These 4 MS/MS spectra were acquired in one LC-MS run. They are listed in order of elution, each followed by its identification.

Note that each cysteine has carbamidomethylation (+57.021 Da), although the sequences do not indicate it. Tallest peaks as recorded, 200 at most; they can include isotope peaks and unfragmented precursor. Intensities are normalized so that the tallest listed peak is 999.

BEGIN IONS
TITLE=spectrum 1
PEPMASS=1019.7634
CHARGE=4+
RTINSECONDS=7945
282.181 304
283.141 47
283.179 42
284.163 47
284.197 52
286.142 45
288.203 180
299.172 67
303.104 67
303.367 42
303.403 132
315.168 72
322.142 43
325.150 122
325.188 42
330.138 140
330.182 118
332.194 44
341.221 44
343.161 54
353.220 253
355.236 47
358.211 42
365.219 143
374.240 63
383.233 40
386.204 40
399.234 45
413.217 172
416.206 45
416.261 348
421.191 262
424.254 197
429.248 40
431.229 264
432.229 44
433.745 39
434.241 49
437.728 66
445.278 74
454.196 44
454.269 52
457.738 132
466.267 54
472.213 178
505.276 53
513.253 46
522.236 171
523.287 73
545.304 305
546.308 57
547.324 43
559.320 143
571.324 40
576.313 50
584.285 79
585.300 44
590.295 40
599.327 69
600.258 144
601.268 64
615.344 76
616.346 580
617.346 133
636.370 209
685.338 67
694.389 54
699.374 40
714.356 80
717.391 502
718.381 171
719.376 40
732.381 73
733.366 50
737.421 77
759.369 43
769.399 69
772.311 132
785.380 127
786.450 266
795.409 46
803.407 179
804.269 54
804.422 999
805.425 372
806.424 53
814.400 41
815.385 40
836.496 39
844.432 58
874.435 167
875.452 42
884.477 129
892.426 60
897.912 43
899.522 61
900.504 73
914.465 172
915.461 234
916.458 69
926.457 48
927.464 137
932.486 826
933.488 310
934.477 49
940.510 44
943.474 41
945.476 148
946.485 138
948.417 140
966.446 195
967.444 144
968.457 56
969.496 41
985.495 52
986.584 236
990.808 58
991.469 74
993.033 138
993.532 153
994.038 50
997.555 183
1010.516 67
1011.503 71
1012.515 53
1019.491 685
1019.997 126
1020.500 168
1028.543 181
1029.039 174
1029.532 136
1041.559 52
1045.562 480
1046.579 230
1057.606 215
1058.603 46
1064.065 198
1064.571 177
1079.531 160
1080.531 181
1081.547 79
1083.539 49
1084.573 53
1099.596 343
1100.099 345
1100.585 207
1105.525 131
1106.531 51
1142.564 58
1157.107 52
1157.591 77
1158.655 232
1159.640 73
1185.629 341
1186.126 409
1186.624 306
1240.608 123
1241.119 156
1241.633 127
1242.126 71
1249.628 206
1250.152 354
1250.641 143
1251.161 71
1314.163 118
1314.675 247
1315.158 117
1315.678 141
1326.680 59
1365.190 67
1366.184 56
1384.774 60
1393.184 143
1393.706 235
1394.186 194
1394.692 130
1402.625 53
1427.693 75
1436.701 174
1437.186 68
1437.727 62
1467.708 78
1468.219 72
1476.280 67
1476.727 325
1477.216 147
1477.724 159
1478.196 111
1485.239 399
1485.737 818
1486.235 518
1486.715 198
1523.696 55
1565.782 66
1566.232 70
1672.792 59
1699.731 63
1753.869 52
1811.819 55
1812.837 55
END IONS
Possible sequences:
  FLCTPLAAACPSGTEQGDAAAGEREELLLLQSTAEQLR with an M+2 precursor, probability 95%
PTMs: only the fixed ones | Calculated monoisotopic mass: 4072.9834 Da | Backbone bonds with an ion: 27 of 37 | Protein: Pentraxin (PTX) domain-containing protein (NPTXR, A0ABI8A8V2) | Order not shown by the fragments: F1-C3, P5-L6, G13-T14, G22-L27, L37-R38
Fragment annotation: y2 (288.203); y3 (416.261); y4 (545.304); y5 (616.346); y6 (717.391); y7 (804.422); y8 (932.486); y9 (1045.562); y9++ (523.287); y10 (1158.655); y11++ (636.370); y17++ (993.033); y18++ (1028.543); y19++ (1064.065); y20++ (1099.596); y21++ (1157.107); y22++ (1185.629); y23++ (1249.628); y24++ (1314.163); y26++ (1393.184); y27++ (1436.701); y28++ (1485.239); b3 (421.191); b4 (522.236); b6 (732.381); b7 (803.407); b8 (874.435); b9 (945.476); b10 (1105.525); y3-NH3 (399.234); y6-H2O (699.374); y8-H2O (914.465); y8-NH3 (915.461); y8-H2O++ (457.738); y10-NH3++ (571.324); y27-H2O++ (1427.693); y28-NH3++ (1476.727); b6-H2O (714.356); b9-H2O (927.464); int. PLA (282.181); int. PSGT (343.161); int. PLAA (353.220); int. LLQ (355.236); int. PLAAA (424.254); int. GERE (472.213); int. PLAAAC (584.285); int. PSGTEQ (600.258); y4 M+1 (546.308); y5 M+1 (617.346); y7 M+1 (805.425); y7 M+2 (806.424); y8-NH3 M+1 (916.458); y8 M+1 (933.488); b9 M+1 (946.485); y17++ M+1 (993.532); y17++ M+2 (994.038); y18++ M+1 (1029.039); y18++ M+2 (1029.532); y19++ M+1 (1064.571); y20++ M+1 (1100.099); b10 M+1 (1106.531); y22++ M+1 (1186.126); y22++ M+2 (1186.624); y24++ M+1 (1314.675); y28-NH3++ M+1 (1477.216); y28-NH3++ M+2 (1477.724); y28++ M+1 (1485.737); y28++ M+2 (1486.235)

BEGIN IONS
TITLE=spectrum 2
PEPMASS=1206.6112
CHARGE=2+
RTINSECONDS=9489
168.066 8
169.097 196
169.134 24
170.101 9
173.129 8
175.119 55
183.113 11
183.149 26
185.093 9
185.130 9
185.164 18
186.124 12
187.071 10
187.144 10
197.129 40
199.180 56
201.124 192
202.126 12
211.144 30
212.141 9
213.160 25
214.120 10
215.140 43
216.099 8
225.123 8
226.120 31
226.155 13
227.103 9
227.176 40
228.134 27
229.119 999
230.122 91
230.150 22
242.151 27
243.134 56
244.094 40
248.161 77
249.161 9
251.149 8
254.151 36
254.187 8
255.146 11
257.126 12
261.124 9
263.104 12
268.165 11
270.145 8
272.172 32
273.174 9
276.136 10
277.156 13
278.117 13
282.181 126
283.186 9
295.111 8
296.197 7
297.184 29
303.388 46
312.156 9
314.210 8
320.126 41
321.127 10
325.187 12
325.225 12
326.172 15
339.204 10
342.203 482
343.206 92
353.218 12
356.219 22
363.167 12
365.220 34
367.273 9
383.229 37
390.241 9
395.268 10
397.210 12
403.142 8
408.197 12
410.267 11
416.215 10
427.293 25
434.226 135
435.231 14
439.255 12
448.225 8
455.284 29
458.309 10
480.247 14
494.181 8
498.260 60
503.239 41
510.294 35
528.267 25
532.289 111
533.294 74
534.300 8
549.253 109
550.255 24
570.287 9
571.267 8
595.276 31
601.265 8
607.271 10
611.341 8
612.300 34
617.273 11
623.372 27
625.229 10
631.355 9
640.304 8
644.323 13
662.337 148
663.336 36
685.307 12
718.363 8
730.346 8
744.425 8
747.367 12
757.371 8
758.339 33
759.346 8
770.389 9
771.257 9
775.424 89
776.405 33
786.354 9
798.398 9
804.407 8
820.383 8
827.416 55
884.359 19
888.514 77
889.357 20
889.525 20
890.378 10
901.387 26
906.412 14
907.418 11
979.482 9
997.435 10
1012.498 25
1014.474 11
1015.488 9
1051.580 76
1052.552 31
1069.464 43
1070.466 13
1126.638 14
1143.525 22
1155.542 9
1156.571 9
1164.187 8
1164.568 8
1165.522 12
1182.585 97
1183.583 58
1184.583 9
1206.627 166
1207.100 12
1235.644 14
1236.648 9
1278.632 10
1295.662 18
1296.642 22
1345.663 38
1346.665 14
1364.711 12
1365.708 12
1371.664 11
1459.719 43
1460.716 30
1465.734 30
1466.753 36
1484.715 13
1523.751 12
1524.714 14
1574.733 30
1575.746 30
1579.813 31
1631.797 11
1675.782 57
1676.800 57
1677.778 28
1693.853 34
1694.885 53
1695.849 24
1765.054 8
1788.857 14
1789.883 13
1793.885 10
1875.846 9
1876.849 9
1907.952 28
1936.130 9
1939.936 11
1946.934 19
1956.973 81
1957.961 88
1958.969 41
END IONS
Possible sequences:
  VELLPALTDNYMYLIIDGETK with an M+1 precursor, probability 90%
PTMs: none | Calculated monoisotopic mass: 2410.2342 Da | Backbone bonds with an ion: 17 of 20 | Protein: Hydroxyacylglutathione hydrolase, mitochondrial (IGFALS, A0ABI7WDT4) | Order not shown by the fragments: P5-A6, G18-E19, T20-K21
Fragment annotation: y2 (248.161); y4 (434.226); y5 (549.253); y6 (662.337); y7 (775.424); y8 (888.514); y9 (1051.580); y10 (1182.585); y11 (1345.663); y12 (1459.719); y13 (1574.733); y14 (1675.782); y15 (1788.857); y17 (1956.973); y20++ (1156.571); b2 (229.119); b3 (342.203); b4 (455.284); b6 (623.372); b13 (1523.751); y2-H2O (230.150); y4-H2O (416.215); y6-H2O (644.323); y17-NH3 (1939.936); a2 (201.124); a3 (314.210); a4 (427.293); int. PA (169.097); int. LP-CO (183.149); int. AL (185.130); int. GE (187.071); int. LT-CO (187.144); int. LT-H2O (197.129); int. LL-CO (199.180); int. LP (211.144); int. LT (215.140); int. EL-H2O (225.123); int. LL (227.176); int. EL (243.134); int. YL-CO (249.161); int. YL (277.156); int. LPA (282.181); int. YM (295.111); int. ELL (356.219); int. PALT (383.229); int. YLI (390.241); int. LLPA (395.268); int. MYL (408.197); int. PALTD (498.260); int. PALTDN (612.300); int. PA M+1 (170.101); a2 M+1 (202.126); b2 M+1 (230.122); int. LPA M+1 (283.186); b3 M+1 (343.206); y4 M+1 (435.231); y5 M+1 (550.255); y6 M+1 (663.336); y8 M+1 (889.525); y10 M+1 (1183.583); y10 M+2 (1184.583); y11 M+1 (1346.665); y12 M+1 (1460.716); y13 M+1 (1575.746); y14 M+1 (1676.800); y17 M+1 (1957.961); y17 M+2 (1958.969)

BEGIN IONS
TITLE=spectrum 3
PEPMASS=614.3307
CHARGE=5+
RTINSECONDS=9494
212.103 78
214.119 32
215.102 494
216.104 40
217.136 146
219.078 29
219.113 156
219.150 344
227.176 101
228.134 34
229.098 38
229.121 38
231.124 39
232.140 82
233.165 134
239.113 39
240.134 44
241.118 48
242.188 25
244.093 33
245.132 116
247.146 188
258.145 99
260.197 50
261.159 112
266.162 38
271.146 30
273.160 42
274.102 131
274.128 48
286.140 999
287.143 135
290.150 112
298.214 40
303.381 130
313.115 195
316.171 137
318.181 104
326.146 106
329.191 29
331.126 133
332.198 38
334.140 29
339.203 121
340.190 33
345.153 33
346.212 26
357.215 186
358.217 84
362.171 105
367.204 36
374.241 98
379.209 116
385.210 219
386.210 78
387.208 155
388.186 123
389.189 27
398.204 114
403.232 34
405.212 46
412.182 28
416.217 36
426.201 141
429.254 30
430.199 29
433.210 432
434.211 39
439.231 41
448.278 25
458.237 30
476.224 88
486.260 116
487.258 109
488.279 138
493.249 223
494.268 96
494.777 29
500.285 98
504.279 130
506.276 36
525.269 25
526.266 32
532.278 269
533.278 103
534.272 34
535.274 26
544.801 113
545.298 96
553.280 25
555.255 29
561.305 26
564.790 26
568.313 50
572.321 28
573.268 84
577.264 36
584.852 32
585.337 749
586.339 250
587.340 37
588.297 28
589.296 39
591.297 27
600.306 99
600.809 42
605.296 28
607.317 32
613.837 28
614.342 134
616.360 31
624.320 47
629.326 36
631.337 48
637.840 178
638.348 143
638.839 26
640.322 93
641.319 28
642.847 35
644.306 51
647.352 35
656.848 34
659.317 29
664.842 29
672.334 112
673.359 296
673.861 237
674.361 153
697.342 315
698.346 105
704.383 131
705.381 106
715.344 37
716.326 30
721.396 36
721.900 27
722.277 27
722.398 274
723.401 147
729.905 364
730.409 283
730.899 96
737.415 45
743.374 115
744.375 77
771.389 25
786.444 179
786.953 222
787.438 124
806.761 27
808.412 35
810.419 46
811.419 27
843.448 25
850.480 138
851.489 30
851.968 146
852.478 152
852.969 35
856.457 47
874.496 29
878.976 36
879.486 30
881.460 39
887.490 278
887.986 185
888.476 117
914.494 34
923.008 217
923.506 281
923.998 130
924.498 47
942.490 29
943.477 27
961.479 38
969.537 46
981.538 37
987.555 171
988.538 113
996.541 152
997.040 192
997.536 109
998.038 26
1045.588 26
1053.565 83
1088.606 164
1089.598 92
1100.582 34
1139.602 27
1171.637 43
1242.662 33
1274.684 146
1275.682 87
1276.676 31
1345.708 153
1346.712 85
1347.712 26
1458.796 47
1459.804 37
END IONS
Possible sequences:
  VDAVFVGTGDLFAAMLLAWTHKHPNNLK with an M+2 precursor, probability 99%
PTMs: none | Calculated monoisotopic mass: 3064.5957 Da | Backbone bonds with an ion: 22 of 27 | Protein: Pyridoxal kinase (PDXK, A0ABI7XNQ4) | Order not shown by the fragments: V1-D2, G7-D10, L27-K28
Fragment annotation: y2 (260.197); y3 (374.241); y4 (488.279); y5 (585.337); y6 (722.398); y7 (850.480); y8 (987.555); y8++ (494.268); y9 (1088.606); y9++ (544.801); y10 (1274.684); y10++ (637.840); y11 (1345.708); y11++ (673.359); y12 (1458.796); y12++ (729.905); y13++ (786.444); y14++ (851.968); y14+++ (568.313); y15++ (887.490); y16++ (923.008); y17++ (996.541); b2 (215.102); b3 (286.140); b4 (385.210); b5 (532.278); b6 (631.337); b10 (961.479); y2-H2O (242.188); y3-NH3 (357.215); y10-NH3++ (629.326); y11-NH3++ (664.842); y12-NH3++ (721.396); y14-NH3++ (843.448); y15-NH3++ (878.976); y16-NH3++ (914.494); b4-H2O (367.204); a3 (258.145); a5 (504.279); int. PN (212.103); int. ML-CO (217.136); int. FA (219.113); int. VF-CO (219.150); int. LL (227.176); int. NL (228.134); int. DL (229.121); int. LF-CO (233.165); int. TH (239.113); int. ML (245.132); int. VF (247.146); int. LF (261.159); int. HK (266.162); int. TGD (274.102); int. FAA (290.150); int. LLA (298.214); int. AML (316.171); int. AVF (318.181); int. PNN (326.146); int. GTGD (331.126); int. LFA (332.198); int. VFV (346.212); int. MLL (358.217); int. AAML (387.208); int. FVGT (405.212); int. AMLL (429.254); int. DAVF (433.210); int. PNNL (439.231); b2 M+1 (216.104); b3 M+1 (287.143); b4 M+1 (386.210); int. DAVF M+1 (434.211); b5 M+1 (533.278); y9++ M+1 (545.298); y5 M+1 (586.339); y5 M+2 (587.340); y11++ M+1 (673.861); y11++ M+2 (674.361); y12-NH3++ M+1 (721.900); y6 M+1 (723.401); y12++ M+1 (730.409); y13++ M+1 (786.953); y7 M+1 (851.489); y15++ M+1 (887.986); y16++ M+1 (923.506); y17++ M+1 (997.040); y17++ M+2 (997.536); y17++ M+3 (998.038); y10 M+1 (1275.682); y10 M+2 (1276.676); y11 M+1 (1346.712); y11 M+2 (1347.712); y12 M+1 (1459.804)

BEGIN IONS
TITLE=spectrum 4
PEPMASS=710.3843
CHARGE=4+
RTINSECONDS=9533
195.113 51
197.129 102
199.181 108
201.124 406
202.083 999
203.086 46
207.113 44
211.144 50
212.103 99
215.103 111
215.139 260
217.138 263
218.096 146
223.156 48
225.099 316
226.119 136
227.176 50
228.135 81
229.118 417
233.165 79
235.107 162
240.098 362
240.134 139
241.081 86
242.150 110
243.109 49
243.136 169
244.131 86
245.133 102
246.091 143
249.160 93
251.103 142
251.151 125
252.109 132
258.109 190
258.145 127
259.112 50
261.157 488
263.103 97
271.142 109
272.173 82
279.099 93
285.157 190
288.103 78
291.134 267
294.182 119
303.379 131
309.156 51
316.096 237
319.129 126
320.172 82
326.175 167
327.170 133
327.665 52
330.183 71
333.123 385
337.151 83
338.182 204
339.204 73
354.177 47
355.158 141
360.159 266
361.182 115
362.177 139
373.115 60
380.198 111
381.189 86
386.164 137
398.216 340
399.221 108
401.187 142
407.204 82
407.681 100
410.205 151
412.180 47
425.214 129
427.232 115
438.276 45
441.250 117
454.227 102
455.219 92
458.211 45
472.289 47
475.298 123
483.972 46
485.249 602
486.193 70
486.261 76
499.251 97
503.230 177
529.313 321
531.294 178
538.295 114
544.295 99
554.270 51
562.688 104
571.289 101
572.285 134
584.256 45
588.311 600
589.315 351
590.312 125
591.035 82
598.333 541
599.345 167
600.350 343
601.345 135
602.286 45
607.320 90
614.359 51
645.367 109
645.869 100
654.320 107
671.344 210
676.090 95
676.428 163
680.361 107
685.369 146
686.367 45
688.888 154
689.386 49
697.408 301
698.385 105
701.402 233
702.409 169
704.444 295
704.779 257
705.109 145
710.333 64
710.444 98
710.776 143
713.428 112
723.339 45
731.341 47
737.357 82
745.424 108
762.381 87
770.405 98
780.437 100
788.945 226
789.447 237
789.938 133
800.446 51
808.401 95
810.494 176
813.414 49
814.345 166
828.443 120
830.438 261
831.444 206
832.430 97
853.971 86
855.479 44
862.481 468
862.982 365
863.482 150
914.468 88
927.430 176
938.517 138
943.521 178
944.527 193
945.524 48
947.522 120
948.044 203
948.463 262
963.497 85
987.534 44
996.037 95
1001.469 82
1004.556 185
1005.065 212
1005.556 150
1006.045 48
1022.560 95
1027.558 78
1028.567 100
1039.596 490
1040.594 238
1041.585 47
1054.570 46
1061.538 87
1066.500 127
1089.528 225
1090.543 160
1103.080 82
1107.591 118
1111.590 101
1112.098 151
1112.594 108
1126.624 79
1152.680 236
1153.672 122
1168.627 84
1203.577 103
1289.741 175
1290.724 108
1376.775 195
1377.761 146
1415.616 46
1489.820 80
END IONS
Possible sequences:
  GISNMLDVNGLFSLSHITQLVLSHNK with an M+1 precursor, probability 85%
  GISNMLDVN(+0.98)GLFSLSHITQLVLSHNK, probability 10%
PTMs: none | Calculated monoisotopic mass: 2836.4905 Da | Backbone bonds with an ion: 20 of 25 | Protein: Disease resistance R13L4/SHOC-2-like LRR domain-containing protein (RSU1, A0ABI7YT75) | Order not shown by the fragments: G1-S3, N4-M5, T18-Q19, N25-K26
Fragment annotation (top candidate): y2 (261.157); y3 (398.216); y4 (485.249); y5 (598.333); y6 (697.408); y7 (810.494); y9 (1039.596); y10 (1152.680); y11 (1289.741); y11++ (645.367); y12 (1376.775); y12++ (688.888); y13++ (745.424); y14++ (788.945); y15++ (862.481); y17++ (947.522); y18++ (1004.556); y20++ (1111.590); b3 (258.145); b5 (503.230); b7 (731.341); b10 (1001.469); y2-NH3 (244.131); y3-NH3 (381.189); y9-NH3 (1022.560); y14-NH3++ (780.437); y15-NH3++ (853.971); y17-H2O++ (938.517); y18-NH3++ (996.037); y20-NH3++ (1103.080); b3-H2O (240.134); b4-H2O (354.177); b4-NH3 (355.158); b9-NH3 (927.430); b22-NH3++ (1168.627); int. VNG (271.142); int. NGL (285.157); int. LSH-H2O (320.172); int. SNM (333.123); int. LSH (338.182); int. MLD (360.159); int. SLSH (425.214); y3 M+1 (399.221); y11++ M+1 (645.869); y12++ M+1 (689.386); y14++ M+1 (789.447); y15++ M+1 (862.982); y15++ M+2 (863.482); y18++ M+1 (1005.065); y9 M+1 (1040.594); y20++ M+1 (1112.098); y20++ M+2 (1112.594)

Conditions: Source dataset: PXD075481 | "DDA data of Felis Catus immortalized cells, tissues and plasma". In terms of species, the sample is from Felis catus. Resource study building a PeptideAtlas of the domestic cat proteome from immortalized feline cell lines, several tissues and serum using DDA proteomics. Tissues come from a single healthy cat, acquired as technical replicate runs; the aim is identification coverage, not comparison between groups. Proteolysis: trypsin. Spectra were recorded on Q Exactive HF using HCD fragmentation.